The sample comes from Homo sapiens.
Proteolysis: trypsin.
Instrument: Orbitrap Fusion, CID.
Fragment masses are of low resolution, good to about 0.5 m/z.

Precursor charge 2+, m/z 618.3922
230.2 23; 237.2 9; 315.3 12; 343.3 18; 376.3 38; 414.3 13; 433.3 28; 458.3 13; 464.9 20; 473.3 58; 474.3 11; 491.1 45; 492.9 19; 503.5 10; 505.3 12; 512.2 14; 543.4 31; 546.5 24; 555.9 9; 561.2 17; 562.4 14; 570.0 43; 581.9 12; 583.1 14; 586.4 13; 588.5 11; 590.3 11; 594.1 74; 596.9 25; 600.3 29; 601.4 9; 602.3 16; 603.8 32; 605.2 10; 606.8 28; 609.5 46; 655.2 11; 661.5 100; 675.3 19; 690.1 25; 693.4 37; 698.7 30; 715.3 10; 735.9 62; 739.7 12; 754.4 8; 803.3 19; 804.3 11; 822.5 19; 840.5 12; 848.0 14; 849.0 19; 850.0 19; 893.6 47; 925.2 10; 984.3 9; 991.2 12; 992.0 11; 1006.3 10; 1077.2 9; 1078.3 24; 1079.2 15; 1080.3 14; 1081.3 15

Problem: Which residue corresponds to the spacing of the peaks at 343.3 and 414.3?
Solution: The spacing comes out at 71.0. That corresponds to alanine (A), residue mass 71.0.

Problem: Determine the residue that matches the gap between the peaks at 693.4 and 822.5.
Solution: Measured gap 129.1 versus residue mass 129.0: a match to glutamate (E).

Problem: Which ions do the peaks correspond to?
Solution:
- y1 +K[+229.1629], 376.3
- y2 +G, 433.3
- y3 +I, 546.5
- y4 +F, 693.4
- y5 +E, 822.5
- y6 +A, 893.6
- b1 +[+229.1629]-L, 343.3
- b2 +A, 414.3
- b3 +E, 543.4
- a1, 315.3
- p-H2O^2, 609.5

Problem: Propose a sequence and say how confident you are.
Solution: [+229.1629]-LAEFIGK[+229.1629] (99%)

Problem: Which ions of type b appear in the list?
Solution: b1, b2 and b3.

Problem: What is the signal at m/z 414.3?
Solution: You are looking at b2 at m/z 414.3, which corresponds to the first 2 residues (LA), charge 1+.